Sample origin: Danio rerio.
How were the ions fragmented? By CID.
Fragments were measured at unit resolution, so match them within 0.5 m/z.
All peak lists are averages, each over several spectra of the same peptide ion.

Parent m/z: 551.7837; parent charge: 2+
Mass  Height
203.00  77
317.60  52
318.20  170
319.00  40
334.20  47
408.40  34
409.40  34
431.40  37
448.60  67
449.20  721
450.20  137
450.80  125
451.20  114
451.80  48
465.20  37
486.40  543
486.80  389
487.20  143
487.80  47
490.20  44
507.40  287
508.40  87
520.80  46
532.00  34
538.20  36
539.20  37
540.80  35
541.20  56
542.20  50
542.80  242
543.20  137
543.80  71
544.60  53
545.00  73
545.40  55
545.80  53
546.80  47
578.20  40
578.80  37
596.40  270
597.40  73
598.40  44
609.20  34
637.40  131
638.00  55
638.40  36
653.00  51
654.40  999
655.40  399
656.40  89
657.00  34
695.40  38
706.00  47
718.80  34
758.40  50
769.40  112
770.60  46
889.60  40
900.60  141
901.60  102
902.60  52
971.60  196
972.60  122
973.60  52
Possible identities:
1) VNPPVFDMAL (99%)
Modified residues: none; Chemical formula: C51H79N11O14S; Calculated monoisotopic mass: 1101.5529 Da; Intensity explained: 55%; Bond coverage: 7 of 9; Stretches of unproven order: V1-N2
Ions assigned: y3 (334.20), b4 (408.40), y4 (449.20), y4 isotope (450.20), b5 (507.40), b5 isotope (508.40), precursor-H2O++ (542.80), y5 (596.40), y5 isotope (597.40), b6-NH3 (637.40), b6 (654.40), b6 isotope (655.40), y6 (695.40), b7 (769.40), b7 isotope (770.60), y8 (889.60), b8 (900.60), b8 isotope (901.60), b9 (971.60), b9 isotope (972.60)